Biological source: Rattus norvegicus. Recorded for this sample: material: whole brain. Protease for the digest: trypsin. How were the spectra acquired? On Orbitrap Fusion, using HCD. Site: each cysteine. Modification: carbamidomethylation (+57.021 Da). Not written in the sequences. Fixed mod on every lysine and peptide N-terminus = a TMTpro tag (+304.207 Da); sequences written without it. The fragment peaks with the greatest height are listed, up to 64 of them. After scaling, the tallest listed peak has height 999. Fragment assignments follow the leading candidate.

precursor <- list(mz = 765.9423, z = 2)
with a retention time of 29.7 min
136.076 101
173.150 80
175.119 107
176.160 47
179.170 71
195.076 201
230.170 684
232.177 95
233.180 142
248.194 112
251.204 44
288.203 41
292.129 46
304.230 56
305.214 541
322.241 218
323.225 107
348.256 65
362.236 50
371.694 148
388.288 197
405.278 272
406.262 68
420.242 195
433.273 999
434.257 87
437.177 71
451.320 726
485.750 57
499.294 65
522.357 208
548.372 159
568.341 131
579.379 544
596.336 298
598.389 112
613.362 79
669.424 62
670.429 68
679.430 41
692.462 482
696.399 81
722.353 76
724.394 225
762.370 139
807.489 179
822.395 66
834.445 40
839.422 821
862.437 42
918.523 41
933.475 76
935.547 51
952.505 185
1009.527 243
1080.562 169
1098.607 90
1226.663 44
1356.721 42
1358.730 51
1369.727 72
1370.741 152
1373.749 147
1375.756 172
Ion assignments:
136.08 → immonium Y
292.13 → internal YQ
305.21 → intact tag
405.28 → a1
433.27 → b1
451.32 → y1
522.36 → y2
568.34 → a2
579.38 → y3
596.34 → b2
692.46 → y4
696.40 → a3
724.39 → b3
807.49 → y5
822.40 → b4-NH3
839.42 → b4
918.52 → y6-NH3
935.55 → y6
952.51 → b5
1009.53 → b6
1080.56 → b7
1098.61 → y7
Ranked matches:
- QYQDLGAK (prob. 0.99)
Chemical formula: C56[13C]14H113N13[15N]4O20
Precursor error: +0.1 ppm
Explained intensity: 59%
Bonds covered: 7 of 7
Residues the ladder does not order: none